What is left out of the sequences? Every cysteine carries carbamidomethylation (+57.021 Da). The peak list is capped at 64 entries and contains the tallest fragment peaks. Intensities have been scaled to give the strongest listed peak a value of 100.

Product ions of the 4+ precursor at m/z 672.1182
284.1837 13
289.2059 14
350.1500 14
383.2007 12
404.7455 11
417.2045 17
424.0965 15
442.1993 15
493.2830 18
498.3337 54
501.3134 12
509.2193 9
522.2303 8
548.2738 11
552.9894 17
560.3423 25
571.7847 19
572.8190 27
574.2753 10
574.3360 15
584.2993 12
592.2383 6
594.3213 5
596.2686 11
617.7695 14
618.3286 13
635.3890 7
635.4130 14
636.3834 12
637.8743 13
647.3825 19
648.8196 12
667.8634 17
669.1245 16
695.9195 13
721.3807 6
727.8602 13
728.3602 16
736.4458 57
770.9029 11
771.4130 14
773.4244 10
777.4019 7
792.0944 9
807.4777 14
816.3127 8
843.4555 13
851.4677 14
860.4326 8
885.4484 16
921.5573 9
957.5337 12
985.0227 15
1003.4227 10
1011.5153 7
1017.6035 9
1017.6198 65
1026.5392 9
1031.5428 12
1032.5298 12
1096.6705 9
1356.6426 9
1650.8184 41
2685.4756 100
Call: KPALAEYWAHEASLTPLATHPLLR
Conf.: 90%
Molecular formula: C125H193N33O33
Calculated monoisotopic mass: 2684.4439 Da
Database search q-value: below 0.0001
From protein: Cytoplasmic protein (CCNA_03433, A0A0H3CD31)
Residues: 79-102
Neutral mass: 2684.444 Da
Fragment annotation: 498.3337 y4; 584.2993 b10++; 635.3890 y5; 648.8196 b11++; 667.8634 parent-NH3++++; 727.8602 b13++; 728.3602 b13++ isotope; 736.4458 y6; 773.4244 b7; 807.4777 y7; 1017.6198 y9; 1650.8184 b15-H2O

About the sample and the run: Sampled organism(s): Caulobacter vibrioides NA1000. Conditions of this sample: strain: NA1000; material: whole cells. Digestion protease: trypsin. Tandem mass spectra were obtained on timsTOF Pro.